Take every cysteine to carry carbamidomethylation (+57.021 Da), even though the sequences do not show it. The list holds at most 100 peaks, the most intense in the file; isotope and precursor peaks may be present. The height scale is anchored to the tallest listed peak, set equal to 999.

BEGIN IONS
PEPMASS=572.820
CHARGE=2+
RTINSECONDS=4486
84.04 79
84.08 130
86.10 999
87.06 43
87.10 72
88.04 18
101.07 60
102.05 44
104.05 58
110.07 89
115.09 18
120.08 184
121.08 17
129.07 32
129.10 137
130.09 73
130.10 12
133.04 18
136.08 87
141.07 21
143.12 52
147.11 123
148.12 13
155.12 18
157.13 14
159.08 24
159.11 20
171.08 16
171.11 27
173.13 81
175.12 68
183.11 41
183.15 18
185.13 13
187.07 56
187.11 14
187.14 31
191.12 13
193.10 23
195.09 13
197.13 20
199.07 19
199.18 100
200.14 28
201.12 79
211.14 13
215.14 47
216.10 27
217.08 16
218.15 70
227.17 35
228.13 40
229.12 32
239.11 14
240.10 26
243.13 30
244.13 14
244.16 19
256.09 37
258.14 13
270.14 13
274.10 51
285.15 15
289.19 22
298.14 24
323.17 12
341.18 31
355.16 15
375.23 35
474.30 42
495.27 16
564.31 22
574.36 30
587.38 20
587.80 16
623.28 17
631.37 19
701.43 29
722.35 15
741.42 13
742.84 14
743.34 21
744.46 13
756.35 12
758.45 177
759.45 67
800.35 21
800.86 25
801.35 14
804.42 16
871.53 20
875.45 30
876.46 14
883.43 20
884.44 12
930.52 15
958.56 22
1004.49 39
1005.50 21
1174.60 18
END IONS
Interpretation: ADSIGNLVTVR
ID confidence: high, 99%
Mods: none; Formula: C48H85N15O17; Bond coverage: 8 of 10; From protein: DNA replication licensing factor MCM7 (MCM7, A0A671XX92); Position in protein: 155-165; Observed mass: 1143.625 Da
Assigned peaks:
m/z 86.10: immonium L/I
m/z 758.45: y7
m/z 87.10: immonium L/I 13C
m/z 175.12: y1
m/z 759.45: y7 13C
m/z 187.07: b2
m/z 274.10: b3
m/z 87.06: immonium N
m/z 474.30: y4
m/z 256.09: b3-H2O
m/z 375.23: y3
m/z 701.43: y6
m/z 159.08: a2
m/z 958.56: y9
m/z 564.31: precursor-NH3++
m/z 871.53: y8
m/z 587.38: y5
m/z 88.04: immonium D
m/z 285.15: internal IGN
m/z 741.42: y7-NH3
m/z 258.14: internal SIG

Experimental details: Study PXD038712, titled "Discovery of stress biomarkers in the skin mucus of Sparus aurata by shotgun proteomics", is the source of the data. The sample is from Sparus aurata. Recorded for this sample: material: skin mucus; treatment: hypoxia. The peptides come from proteins digested with trypsin. Data acquired on Q Exactive.